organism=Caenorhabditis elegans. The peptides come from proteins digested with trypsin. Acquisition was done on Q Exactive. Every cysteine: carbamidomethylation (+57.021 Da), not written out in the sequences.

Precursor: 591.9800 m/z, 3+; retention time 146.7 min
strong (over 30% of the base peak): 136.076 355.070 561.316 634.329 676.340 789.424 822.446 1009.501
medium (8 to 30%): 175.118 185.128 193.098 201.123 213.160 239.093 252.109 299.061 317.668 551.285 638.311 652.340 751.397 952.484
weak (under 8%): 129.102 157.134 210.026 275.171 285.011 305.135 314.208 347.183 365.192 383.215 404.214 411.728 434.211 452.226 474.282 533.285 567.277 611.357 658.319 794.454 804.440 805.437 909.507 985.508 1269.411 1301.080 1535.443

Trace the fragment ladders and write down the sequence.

The neutral mass is 1772.918 Da for the 3+ precursor at m/z 591.9800.

Take water plus a proton (19.018) as the start and read the y series from the C-terminus:
y1 175.118: +156.100 = R
y3 474.282: +299.164 = perhaps L/I + W (order unknown)
y4 561.316: +87.034 = S
y5 676.340: +115.024 = D
y6 789.424: +113.084 = L/I
y7 952.484: +163.060 = Y
y8 1009.501: +57.017 = G
Delta mass, final y ion to intact peptide (MH+): 764.42 = an unassigned stretch

The b ions, taken from the N-terminus, build up from a proton (1.007):
b2 252.109: +251.102 = perhaps H + N (order unknown)
b3 365.192: +113.083 = L/I
b4 452.226: +87.034 = S
b5 551.285: +99.059 = V
b6 652.340: +101.055 = T
b8 822.446: +170.106 = perhaps A + V, or G + L/I (order unknown)
b9 985.508: +163.062 = Y

The complement of y 1009.501 lies 113.09 from b 652.340: L/I

Sequence with mass gaps: (251.102 Da)LSVTLGYLDS(299.164 Da)R. Mass does not tell L from I, so L stands for either.

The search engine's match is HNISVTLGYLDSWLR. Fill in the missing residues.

- HN: calculated 251.102, observed 251.102
- WL: calculated 299.163, observed 299.164
The peptide's calculated mass is 1772.921 Da.

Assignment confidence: 99%
Peak annotations: 136.08: imm. Y | 175.12: y(1) | 201.12: int(IS) | 252.11: b(2) | 314.21: int(VTL) | 317.67: b(6)-H2O²⁺ | 347.18: b(3)-H2O | 365.19: b(3) | 383.22: b(7)²⁺ | 411.73: b(8)²⁺ | 434.21: b(4)-H2O | 452.23: b(4) | 474.28: y(3) | 533.29: b(5)-H2O | 551.29: b(5) | 561.32: y(4) | 634.33: b(6)-H2O | 652.34: b(6) | 658.32: y(5)-H2O | 676.34: y(5) | 789.42: y(6) | 794.45: a(8) | 804.44: b(8)-H2O | 822.45: b(8) | 952.48: y(7) | 985.51: b(9) | 1009.50: y(8)
Another precursor seems to contribute: ALIGGALGAAGGILAYEAGK, 3+, precursor 591.67. Ions: 185.13: b(2) | 275.17: y(3) | 404.21: y(4) | 567.28: y(5) | 638.31: y(6) | 751.40: y(7) | 909.51: b(12)